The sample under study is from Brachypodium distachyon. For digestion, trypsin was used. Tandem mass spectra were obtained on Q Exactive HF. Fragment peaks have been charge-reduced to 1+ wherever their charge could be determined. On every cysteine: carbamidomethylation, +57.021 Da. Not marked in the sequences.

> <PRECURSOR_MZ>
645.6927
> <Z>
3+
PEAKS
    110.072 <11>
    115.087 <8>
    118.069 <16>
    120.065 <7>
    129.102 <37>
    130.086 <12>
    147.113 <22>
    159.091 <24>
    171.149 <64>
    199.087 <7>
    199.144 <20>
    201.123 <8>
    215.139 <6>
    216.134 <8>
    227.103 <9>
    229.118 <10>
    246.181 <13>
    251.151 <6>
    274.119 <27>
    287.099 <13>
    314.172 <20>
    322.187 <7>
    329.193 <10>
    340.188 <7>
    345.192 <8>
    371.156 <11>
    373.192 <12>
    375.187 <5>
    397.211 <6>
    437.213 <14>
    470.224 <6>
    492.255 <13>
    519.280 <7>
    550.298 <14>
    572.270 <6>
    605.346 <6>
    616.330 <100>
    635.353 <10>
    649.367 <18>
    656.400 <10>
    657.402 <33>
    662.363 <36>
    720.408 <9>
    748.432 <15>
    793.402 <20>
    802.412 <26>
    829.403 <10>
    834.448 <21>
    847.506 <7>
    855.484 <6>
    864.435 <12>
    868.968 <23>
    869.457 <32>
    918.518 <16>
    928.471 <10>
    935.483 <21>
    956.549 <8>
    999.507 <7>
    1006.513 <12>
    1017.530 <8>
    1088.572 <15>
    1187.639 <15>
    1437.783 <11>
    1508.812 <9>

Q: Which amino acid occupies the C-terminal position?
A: Residue: lysine (K).

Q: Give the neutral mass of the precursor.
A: A neutral mass of 1934.056 Da follows from (m/z − 1.00728) × 3.

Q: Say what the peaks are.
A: 110.072 = H immonium, 129.102 = y1-H2O, 130.086 = y1-NH3, 147.113 = y1, 159.091 = W immonium, 171.149 = a2, 199.144 = b2, 201.123 = int. DL-CO, 216.134 = int. SK, 229.118 = int. DL, 246.181 = y2, 251.151 = int. HL, 314.172 = b3, 322.187 = int. LAH, 371.156 = int. PGSE, 437.213 = int. DLAH, 470.224 = int. PGSEV, 519.280 = y5, 616.330 = y6, 635.353 = b6, 748.432 = b7, 802.412 = y7, 847.506 = b8, 868.968 = y16 2+, 918.518 = y17 2+, 1017.530 = y9, 1088.572 = y10, 1187.639 = y11, 1437.783 = y13, 1508.812 = y14

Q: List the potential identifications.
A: VVDLAHLVASKWPGSEVK 99%